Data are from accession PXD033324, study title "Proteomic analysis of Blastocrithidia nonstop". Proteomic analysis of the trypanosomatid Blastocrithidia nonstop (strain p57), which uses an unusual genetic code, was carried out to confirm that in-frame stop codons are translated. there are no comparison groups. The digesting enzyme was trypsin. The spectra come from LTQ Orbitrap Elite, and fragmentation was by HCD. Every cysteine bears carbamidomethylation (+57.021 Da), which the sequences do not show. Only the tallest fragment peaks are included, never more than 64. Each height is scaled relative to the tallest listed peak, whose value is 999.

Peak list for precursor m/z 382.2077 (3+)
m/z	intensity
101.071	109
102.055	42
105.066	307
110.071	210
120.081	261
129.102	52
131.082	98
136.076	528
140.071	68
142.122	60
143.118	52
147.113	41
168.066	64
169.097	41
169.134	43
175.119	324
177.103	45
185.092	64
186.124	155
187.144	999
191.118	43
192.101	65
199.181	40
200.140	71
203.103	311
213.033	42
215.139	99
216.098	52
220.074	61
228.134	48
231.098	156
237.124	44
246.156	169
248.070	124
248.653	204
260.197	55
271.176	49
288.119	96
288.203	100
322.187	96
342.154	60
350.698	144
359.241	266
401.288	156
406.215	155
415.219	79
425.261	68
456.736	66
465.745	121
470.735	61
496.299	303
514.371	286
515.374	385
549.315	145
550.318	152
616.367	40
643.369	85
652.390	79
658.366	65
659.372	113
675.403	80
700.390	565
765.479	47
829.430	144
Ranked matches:
1) TITEGFHIAR	almost certain, 99%
Mods: none | Precursor mass error: -2.1 ppm | Cleavages seen: 8 of 9 | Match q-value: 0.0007 | Order taken from the database: T1-I2
Matched peaks: 102.055 [E immonium], 110.071 [H immonium], 120.081 [F immonium], 175.119 [y1], 187.144 [a2], 203.103 [internal TE-CO], 215.139 [b2], 231.098 [internal TE], 246.156 [y2], 248.653 [y4^2], 288.119 [internal TEG], 322.187 [y5^2], 342.154 [internal GFH], 350.698 [y6^2], 359.241 [y3], 406.215 [y7-H2O^2], 415.219 [y7^2], 456.736 [y8-H2O^2], 465.745 [y8^2], 496.299 [y4], 643.369 [y5], 700.390 [y6], 829.430 [y7]